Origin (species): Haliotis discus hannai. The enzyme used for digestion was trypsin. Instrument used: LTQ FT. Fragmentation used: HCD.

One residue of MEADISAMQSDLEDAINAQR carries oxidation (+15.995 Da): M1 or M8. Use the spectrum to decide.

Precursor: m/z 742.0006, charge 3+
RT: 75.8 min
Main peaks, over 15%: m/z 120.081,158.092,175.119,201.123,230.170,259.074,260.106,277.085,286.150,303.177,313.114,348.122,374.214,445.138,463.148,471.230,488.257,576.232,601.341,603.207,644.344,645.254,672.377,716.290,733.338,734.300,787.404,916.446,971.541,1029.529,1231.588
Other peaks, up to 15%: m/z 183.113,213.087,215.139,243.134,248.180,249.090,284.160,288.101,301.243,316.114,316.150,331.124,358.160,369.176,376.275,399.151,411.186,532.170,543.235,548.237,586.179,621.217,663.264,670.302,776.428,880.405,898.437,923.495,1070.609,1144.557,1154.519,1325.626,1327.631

b2 at 277.085, b3 at 348.122 and b4 at 463.148: consistent with M1, not with M8. M1 bears the modification, and the peptide is M(ox)EADISAMQSDLEDAINAQR.

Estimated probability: 99%
Ion assignments: y1 at 175.12, y2 at 303.18, y3 at 374.21, y4 at 488.26, y5 at 601.34, y6 at 672.38, y7 at 787.40, y8 at 916.45, y9 at 1029.53, y10 at 1144.56, y11 at 1231.59, b2 at 277.09, b3 at 348.12, b4 at 463.15, b5 at 576.23, b6 at 663.26, b7 at 734.30, y1-NH3 at 158.09, y2-NH3 at 286.15, y4-NH3 at 471.23, y8-H2O at 898.44, b2-CH4SO at 213.09, b2-H2O at 259.07, b4-CH4SO at 399.15, b4-H2O at 445.14, b6-H2O at 645.25, b7-CH4SO at 670.30, b7-H2O at 716.29, a2 at 249.09, a5 at 548.24, internal IS-H2O at 183.11, internal IS at 201.12, internal LE-CO at 215.14, internal LE at 243.13, internal MQ at 260.11, internal QSD-H2O at 313.11, internal EAD at 316.11, internal DIS at 316.15, internal QSD at 331.12, internal DLE at 358.16